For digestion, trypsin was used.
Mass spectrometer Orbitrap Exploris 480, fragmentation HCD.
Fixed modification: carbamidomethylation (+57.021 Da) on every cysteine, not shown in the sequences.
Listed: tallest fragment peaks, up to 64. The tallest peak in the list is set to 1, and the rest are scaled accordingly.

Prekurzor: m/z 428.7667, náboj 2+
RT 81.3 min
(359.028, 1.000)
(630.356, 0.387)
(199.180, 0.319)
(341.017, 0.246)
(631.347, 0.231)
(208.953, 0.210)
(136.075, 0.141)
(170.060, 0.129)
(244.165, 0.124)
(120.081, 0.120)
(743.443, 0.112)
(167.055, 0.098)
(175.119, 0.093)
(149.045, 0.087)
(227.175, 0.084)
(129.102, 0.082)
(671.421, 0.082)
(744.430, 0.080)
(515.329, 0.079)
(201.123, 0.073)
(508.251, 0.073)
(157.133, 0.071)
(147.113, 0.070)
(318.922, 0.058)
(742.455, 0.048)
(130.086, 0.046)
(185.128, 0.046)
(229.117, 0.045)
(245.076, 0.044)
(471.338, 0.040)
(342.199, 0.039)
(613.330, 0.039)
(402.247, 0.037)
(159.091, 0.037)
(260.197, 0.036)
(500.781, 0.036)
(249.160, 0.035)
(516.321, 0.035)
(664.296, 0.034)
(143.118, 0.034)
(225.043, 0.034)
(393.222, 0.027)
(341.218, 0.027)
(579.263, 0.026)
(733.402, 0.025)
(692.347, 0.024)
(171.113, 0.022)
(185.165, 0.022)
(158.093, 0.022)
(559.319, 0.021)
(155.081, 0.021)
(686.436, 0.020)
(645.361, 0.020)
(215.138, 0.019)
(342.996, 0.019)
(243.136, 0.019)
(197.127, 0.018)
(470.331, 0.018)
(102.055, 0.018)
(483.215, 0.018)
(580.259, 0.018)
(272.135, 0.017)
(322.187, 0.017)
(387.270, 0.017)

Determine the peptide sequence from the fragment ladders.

The uncharged mass of the precursor at m/z 428.7667 (2+) is 855.519 Da.

y-ion ladder, read starting at the C-terminus, from H2O plus a proton (19.018):
y1 175.119: +156.101 = R
y3 402.247: +227.128 = a gap that may be A + R, or L/I + N, or Q + V (this step gives no order)
y4 515.329: +113.082 = L/I
y5 630.356: +115.027 = D
y6 743.443: +113.087 = L/I
Taking the last y ion from MH+ leaves 113.08 = L/I

Series: b; read from: N-terminus; start: a proton (1.007):
b2 227.175: +226.168 = maybe L/I + L/I
b3 342.199: +115.024 = D

That gives LLDL<227.128>R; these steps do not settle the rest. Any L could be I.

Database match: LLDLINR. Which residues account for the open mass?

IN accounts for the 227.128 gap (calc. 227.127).
Whole peptide: calculated 855.518 Da, measured 855.519.

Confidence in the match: probable, 95%
Peak annotations:
  158.093 y1-NH3
  175.119 y1
  199.180 a2
  227.175 b2
  272.135 y2-NH3
  341.218 int LIN
  342.199 b3
  402.247 y3
  515.329 y4
  613.330 y5-NH3
  630.356 y5
  743.443 y6